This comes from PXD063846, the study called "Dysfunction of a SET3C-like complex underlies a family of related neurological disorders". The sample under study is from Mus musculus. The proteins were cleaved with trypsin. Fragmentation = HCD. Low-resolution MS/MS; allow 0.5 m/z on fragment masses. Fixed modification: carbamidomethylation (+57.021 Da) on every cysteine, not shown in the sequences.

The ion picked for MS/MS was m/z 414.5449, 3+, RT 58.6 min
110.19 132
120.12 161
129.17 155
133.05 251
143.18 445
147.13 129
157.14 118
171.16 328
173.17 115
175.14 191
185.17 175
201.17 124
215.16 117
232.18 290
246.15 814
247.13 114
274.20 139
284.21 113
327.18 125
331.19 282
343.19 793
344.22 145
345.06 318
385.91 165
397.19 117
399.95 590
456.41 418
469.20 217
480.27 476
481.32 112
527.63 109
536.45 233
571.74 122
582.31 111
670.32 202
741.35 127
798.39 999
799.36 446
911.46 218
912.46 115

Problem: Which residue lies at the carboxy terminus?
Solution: The residue is arginine (R).

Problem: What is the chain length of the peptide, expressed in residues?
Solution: It has 11 residues.

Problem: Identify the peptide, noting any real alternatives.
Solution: VACIGAW[+3.9949]HPAR (prob. 90%)

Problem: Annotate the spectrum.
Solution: 175.14 is y(1) +R | 246.15 is y(2) +A | 343.19 is y(3) +P | 480.27 is y(4) +H | 670.32 is y(5) +W[+3.9949] | 741.35 is y(6) +A | 798.39 is y(7) +G | 399.95 is y(7)++ | 911.46 is y(8) +I | 456.41 is y(8)++ | 536.45 is y(9)++ +C | 571.74 is y(10)++ +A | 171.16 is b(2) +VA | 331.19 is b(3) +C | 157.14 is y(1)-H2O | 143.18 is a(2) | 110.19 is H immonium | 481.32 is y(4) 13C | 799.36 is y(7) 13C | 912.46 is y(8) 13C

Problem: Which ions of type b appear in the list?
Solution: b2 and b3.

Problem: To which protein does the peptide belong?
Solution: Large ribosomal subunit protein uL3-like (Rpl3l, E9PWZ3), residues 251 to 261; number of other genes with the same peptide: 1.